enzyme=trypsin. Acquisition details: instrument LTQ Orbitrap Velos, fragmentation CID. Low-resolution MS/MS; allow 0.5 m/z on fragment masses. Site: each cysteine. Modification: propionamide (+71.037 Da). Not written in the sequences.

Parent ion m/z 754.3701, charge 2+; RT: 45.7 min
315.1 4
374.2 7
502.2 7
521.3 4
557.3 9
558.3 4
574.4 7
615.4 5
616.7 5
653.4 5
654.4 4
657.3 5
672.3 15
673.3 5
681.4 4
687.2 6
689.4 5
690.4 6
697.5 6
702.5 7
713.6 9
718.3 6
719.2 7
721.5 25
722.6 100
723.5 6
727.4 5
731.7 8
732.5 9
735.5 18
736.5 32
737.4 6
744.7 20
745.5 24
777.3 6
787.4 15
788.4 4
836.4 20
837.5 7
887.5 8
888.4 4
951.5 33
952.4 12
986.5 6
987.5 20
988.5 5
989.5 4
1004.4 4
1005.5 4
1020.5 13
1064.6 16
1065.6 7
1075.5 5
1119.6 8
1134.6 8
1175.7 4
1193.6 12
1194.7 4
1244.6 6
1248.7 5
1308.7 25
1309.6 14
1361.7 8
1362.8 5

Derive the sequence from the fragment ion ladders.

Taking the precursor at m/z 754.3701 with its charge of 2+, we get a neutral mass of 1506.726 Da.

In the y series, reading runs from the C-terminus and begins at water plus a proton (19.018):
y(n) 374.2: +355.2 = an open gap
y(n) 574.4: +200.2 = a gap consistent with A + E, or L/I + S, or T + V
y(n) 721.5: +147.1 = a mass that would fit F, or M(+15.99)
y(n) 836.4: +114.9 = D
y(n) 951.5: +115.1 = D
y(n) 1064.6: +113.1 = L/I
y(n) 1193.6: +129.0 = E
y(n) 1308.7: +115.1 = D
The whole peptide (MH+) lies 199.0 above the last y ion, matching a gap consistent with A + K/Q

b-ion series, N-terminus onward, starting at 1.007 (a proton):
b(n) 315.1: +314.1 = a gap consistent with K/Q + W
b(n) 557.3: +242.2 = a gap consistent with E + L/I, or K/Q + N
b(n) 672.3: +115.0 = D
b(n) 787.4: +115.1 = D
b(n) 1134.6: +347.2 = an open gap
b(n) 1248.7: +114.1 = N
b(n) 1361.7: +113.0 = L/I
Last b ion to whole peptide (MH+, less water): 128.0 = K/Q

Partial sequence: <199.0>DELDD<147.1><200.2>NL(K/Q). L = Leu or Ile.

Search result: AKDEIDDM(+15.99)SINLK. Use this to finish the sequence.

AK accounts for the 199.0 gap (calc. 199.132).
M(+15.99) accounts for the 147.1 gap (calc. 147.035).
SI accounts for the 200.2 gap (calc. 200.116).
Total: 1506.724 Da calculated, 1506.726 Da from the precursor.

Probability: 99%
Explained peaks: 374.2 [y3]; 574.4 [y5]; 721.5 [y6]; 836.4 [y7]; 951.5 [y8]; 1064.6 [y9]; 1193.6 [y10]; 1308.7 [y11]; 315.1 [b3]; 557.3 [b5]; 672.3 [b6]; 787.4 [b7]; 1134.6 [b10]; 1248.7 [b11]; 1361.7 [b12]; 1175.7 [y10-H2O]; 1004.4 [b9-NH3]; 745.5 [precursor-H2O^2]; 673.3 [b6 M+1]; 788.4 [b7 M+1]; 837.5 [y7 M+1]; 952.4 [y8 M+1]; 1065.6 [y9 M+1]; 1194.7 [y10 M+1]; 1309.6 [y11 M+1]; 1362.8 [b12 M+1]